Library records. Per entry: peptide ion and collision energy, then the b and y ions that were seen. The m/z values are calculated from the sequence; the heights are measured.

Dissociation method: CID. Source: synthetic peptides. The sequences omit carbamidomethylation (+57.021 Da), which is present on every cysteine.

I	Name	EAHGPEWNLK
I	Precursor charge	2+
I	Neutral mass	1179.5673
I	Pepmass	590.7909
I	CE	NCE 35
Product m/z | RA | assignment
338.146 | 8 | b3
374.240 | 2 | y3
395.167 | 6 | b4
490.751 | 100 | y8++
526.270 | 12 | y9++
560.319 | 10 | y4
621.263 | 2 | b6
786.414 | 22 | y6
843.436 | 42 | y7
921.385 | 2 | b8
1034.469 | 4 | b9
$$$$

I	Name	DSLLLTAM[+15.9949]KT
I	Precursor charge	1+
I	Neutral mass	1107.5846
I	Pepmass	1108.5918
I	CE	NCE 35
Product m/z | RA | assignment
316.150 | 1 | b3
395.196 | 21 | y3
429.234 | 11 | b4
466.233 | 28 | y4
542.318 | 17 | b5
567.281 | 60 | y5
643.366 | 29 | b6
680.365 | 39 | y6
714.403 | 42 | b7
793.449 | 26 | y7
861.439 | 67 | b8
906.533 | 13 | y8
989.534 | 62 | b9
993.565 | 100 | y9
$$$$

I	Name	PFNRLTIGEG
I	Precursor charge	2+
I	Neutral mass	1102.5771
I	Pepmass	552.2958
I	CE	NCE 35
Product m/z | RA | assignment
205.082 | 3 | y2
245.128 | 5 | b2
262.103 | 10 | y3
359.171 | 2 | b3
365.206 | 6 | b6++
375.187 | 12 | y4
421.748 | 10 | b7++
450.259 | 7 | b8++
476.235 | 5 | y5
503.769 | 2 | y9++
515.273 | 100 | b4
589.319 | 2 | y6
628.357 | 14 | b5
729.404 | 26 | b6
745.420 | 3 | y7
842.488 | 43 | b7
859.463 | 18 | y8
899.510 | 14 | b8
1006.532 | 5 | y9
$$$$

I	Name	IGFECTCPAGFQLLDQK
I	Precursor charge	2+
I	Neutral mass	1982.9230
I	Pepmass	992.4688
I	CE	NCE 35
Product m/z | RA | assignment
390.198 | 10 | y3
447.224 | 4 | b4
503.282 | 11 | y4
558.806 | 1 | y10++
607.254 | 4 | b5
616.366 | 13 | y5
708.302 | 3 | b6
744.425 | 12 | y6
769.361 | 3 | y13++
833.882 | 5 | y14++
868.333 | 17 | b7
891.493 | 7 | y7
907.416 | 8 | y15++
935.927 | 3 | y16++
948.515 | 32 | y8
965.386 | 2 | b8
1019.552 | 6 | y9
1036.423 | 10 | b9
1093.444 | 4 | b10
1116.605 | 100 | y10
1240.513 | 8 | b11
1276.635 | 25 | y11
1368.571 | 10 | b12
1377.683 | 16 | y12
1481.655 | 10 | b13
1537.714 | 14 | y13
1594.739 | 14 | b14
1709.766 | 17 | b15
1837.825 | 3 | b16
$$$$

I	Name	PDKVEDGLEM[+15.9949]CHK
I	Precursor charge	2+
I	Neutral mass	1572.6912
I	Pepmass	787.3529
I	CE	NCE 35
Product m/z | RA | assignment
284.172 | 4 | y2
341.182 | 9 | b3
371.174 | 3 | b7++
440.250 | 20 | b4
444.202 | 3 | y3
569.293 | 17 | b5
591.238 | 12 | y4
617.266 | 3 | y10++
681.313 | 36 | y11++
684.320 | 99 | b6
714.300 | 20 | b12++
720.280 | 13 | y5
738.827 | 11 | y12++
741.341 | 5 | b7
833.364 | 5 | y6
854.425 | 11 | b8
890.386 | 100 | y7
983.468 | 14 | b9
1005.413 | 18 | y8
1130.503 | 5 | b10
1134.455 | 30 | y9
1233.524 | 20 | y10
1290.534 | 4 | b11
1427.593 | 4 | b12
$$$$